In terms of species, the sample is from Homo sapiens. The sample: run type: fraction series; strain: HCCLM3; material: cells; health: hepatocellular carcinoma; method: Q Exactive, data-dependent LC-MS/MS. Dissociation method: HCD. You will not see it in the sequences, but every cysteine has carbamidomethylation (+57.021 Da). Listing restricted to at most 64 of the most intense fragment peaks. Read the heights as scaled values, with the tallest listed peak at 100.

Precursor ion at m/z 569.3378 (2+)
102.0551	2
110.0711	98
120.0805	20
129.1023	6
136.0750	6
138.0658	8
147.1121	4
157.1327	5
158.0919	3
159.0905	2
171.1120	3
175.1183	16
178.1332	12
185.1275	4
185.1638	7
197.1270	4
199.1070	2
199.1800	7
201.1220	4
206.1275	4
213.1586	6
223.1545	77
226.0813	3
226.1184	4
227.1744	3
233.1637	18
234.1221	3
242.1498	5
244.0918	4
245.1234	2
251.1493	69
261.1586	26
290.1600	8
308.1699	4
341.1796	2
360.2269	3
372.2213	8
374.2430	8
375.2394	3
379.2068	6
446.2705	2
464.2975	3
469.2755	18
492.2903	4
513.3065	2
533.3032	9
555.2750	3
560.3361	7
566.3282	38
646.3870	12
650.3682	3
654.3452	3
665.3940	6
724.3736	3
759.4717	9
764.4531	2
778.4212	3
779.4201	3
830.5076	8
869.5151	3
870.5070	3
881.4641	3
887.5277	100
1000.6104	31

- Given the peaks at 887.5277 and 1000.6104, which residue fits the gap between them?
  Gap 113.0827: leucine or isoleucine (L/I), residue mass 113.0841.

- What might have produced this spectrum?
  HLGALLSALSR
Assignment confidence: firm, 99%

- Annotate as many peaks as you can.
  110.0711 → imm. H
157.1327 → int. AL-CO
158.0919 → y1-NH3+
171.1120 → int. LG
175.1183 → y1+
185.1275 → int. AL
199.1800 → int. LL-CO
201.1220 → int. LS
223.1545 → a2+
227.1744 → int. LL
242.1498 → int. LGA
245.1234 → y2-NH3+
251.1493 → b2+
290.1600 → b3-H2O+
308.1699 → b3+
379.2068 → b4+
446.2705 → y4+
464.2975 → a5+
492.2903 → b5+
533.3032 → y5+
560.3361 → p-H2O++
646.3870 → y6+
759.4717 → y7+
830.5076 → y8+
869.5151 → y9-H2O+
870.5070 → y9-NH3+
887.5277 → y9+
1000.6104 → y10+
Probable co-eluting peptide: LFLVVPPPQK (2+), giving y1+ 147.1121, b2+ 261.1586, y3+ 372.2213, b3+ 374.2430, y4+ 469.2755, y5+ 566.3282, y6+ 665.3940